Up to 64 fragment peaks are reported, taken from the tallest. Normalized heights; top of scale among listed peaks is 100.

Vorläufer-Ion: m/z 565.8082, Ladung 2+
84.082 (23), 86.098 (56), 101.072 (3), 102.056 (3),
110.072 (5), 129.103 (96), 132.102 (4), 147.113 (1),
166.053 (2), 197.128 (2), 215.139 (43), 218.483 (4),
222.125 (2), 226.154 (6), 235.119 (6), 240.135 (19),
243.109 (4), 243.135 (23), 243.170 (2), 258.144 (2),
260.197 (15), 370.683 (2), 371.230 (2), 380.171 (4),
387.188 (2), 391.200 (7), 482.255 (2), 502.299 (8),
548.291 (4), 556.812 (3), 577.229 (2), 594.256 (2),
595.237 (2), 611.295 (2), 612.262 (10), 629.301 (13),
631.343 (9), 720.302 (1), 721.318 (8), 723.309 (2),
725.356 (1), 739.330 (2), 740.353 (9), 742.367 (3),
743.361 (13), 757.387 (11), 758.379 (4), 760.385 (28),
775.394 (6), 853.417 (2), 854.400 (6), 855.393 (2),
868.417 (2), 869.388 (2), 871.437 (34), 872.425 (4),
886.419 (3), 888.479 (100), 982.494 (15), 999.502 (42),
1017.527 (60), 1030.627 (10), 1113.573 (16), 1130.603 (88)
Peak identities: 132.10: y1 +I | 260.20: y2 +K | 502.30: y4 +NQ | 631.34: y5 +E | 760.39: y6 +E | 888.48: y7 +K | 1017.53: y8 +E | 243.14: b2 +LE | 371.23: b3 +K | 743.36: b6 +EEN | 243.17: y2-NH3 | 742.37: y6-H2O | 725.36: b6-H2O | 854.40: b7-NH3 | 982.49: b8-NH3 | 215.14: a2 | 1130.60: p | 240.14: internal EK-H2O | 243.11: internal NQ | 258.14: internal EK | 387.19: internal EKE | 84.08: imm. K-NH3 | 86.10: imm. L/I | 101.07: imm. Q | 102.06: imm. E
What it could be:
#1 LEKEENQKI - 99%
Precursor error: +3.5 ppm; Source protein: Tubby-related protein 3 (TULP3, O75386); Residues: 225-233; Species: Homo sapiens; Neutral mass: 1129.602 Da

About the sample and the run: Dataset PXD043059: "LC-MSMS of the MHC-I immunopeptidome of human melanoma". Organism(s): Homo sapiens. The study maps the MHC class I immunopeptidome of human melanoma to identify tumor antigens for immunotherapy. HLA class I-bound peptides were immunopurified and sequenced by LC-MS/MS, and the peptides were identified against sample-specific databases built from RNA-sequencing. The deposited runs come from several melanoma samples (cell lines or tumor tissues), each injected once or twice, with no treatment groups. Sample conditions: extract: MHC class I immunoprecipitated peptides. The experiment did not involve protease digestion of the sample. The instrument was orbitrap.